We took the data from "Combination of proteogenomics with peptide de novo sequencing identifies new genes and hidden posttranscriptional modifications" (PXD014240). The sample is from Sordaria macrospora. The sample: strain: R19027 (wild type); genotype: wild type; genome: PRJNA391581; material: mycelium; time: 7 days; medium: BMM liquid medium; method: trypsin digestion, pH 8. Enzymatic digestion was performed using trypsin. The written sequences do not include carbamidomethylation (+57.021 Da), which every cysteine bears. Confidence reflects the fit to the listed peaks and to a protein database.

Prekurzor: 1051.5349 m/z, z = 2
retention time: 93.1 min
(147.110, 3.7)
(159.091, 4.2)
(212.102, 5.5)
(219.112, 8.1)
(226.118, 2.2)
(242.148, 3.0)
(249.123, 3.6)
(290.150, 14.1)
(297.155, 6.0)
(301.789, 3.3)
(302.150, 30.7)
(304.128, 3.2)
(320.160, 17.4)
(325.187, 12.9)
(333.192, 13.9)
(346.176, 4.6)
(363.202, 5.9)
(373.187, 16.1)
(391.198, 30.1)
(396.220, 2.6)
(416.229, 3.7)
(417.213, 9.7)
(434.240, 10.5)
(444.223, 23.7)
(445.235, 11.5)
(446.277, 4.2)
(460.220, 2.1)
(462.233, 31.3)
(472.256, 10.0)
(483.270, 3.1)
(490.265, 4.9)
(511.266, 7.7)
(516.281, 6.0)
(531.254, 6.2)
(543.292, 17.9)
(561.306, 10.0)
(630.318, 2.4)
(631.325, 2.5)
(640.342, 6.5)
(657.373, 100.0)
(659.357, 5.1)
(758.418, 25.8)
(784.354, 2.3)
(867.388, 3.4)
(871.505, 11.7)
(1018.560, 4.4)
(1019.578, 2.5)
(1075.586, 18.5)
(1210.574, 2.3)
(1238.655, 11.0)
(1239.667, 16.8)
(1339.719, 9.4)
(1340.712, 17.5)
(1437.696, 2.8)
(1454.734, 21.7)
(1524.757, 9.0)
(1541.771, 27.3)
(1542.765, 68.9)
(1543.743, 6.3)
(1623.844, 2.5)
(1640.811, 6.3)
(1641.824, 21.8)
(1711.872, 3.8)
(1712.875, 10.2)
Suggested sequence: ATFAAVSN[+0.9840]TYGFLTPNLWK 0.95
Molecular formula: C100H144N22O28 | Theoretical neutral mass: 2101.0520 Da | Mass error: +1.5 ppm | Cleavages seen: 16 of 18 | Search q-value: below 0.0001 | From protein: Small ribosomal subunit protein uS5 (SMACR_07419, A0A8S8ZMB3) | Position in protein: 223-241 | Organism: Sordaria macrospora
Ions assigned:
(147.110, 3.7) y_1
(159.091, 4.2) immonium W
(212.102, 5.5) internal-PN
(219.112, 8.1) internal-FA
(226.118, 2.2) unknown
(242.148, 3.0) internal-AAV
(249.123, 3.6) internal-TF
(290.150, 14.1) internal-FAA
(297.155, 6.0) unknown
(301.789, 3.3) unknown
(302.150, 30.7) b_3-H2O
(304.128, 3.2) unknown
(320.160, 17.4) b_3
(325.187, 12.9) internal-PNL
(333.192, 13.9) y_2
(346.176, 4.6) unknown
(363.202, 5.9) a_4
(373.187, 16.1) b_4-H2O
(391.198, 30.1) b_4
(396.220, 2.6) unknown
(416.229, 3.7) unknown
(417.213, 9.7) unknown
(434.240, 10.5) a_5
(444.223, 23.7) b_5-H2O
(445.235, 11.5) unknown
(446.277, 4.2) y_3
(460.220, 2.1) unknown
(462.233, 31.3) b_5
(472.256, 10.0) unknown
(483.270, 3.1) unknown
(490.265, 4.9) unknown
(511.266, 7.7) internal-PNLW
(516.281, 6.0) unknown
(531.254, 6.2) unknown
(543.292, 17.9) b_6-H2O
(561.306, 10.0) b_6
(630.318, 2.4) b_7-H2O
(631.325, 2.5) unknown
(640.342, 6.5) y_5-NH3
(657.373, 100.0) y_5
(659.357, 5.1) unknown
(758.418, 25.8) y_6
(784.354, 2.3) unknown
(867.388, 3.4) unknown
(871.505, 11.7) y_7
(1018.560, 4.4) y_8
(1019.578, 2.5) unknown
(1075.586, 18.5) y_9
(1210.574, 2.3) unknown
(1238.655, 11.0) y_10
(1239.667, 16.8) y_10 iso1
(1339.719, 9.4) y_11
(1340.712, 17.5) unknown
(1437.696, 2.8) y_12-NH3
(1454.734, 21.7) y_12
(1524.757, 9.0) b_15-H2O
(1541.771, 27.3) y_13
(1542.765, 68.9) b_15
(1543.743, 6.3) unknown
(1623.844, 2.5) unknown
(1640.811, 6.3) y_14
(1641.824, 21.8) unknown
(1711.872, 3.8) y_15
(1712.875, 10.2) unknown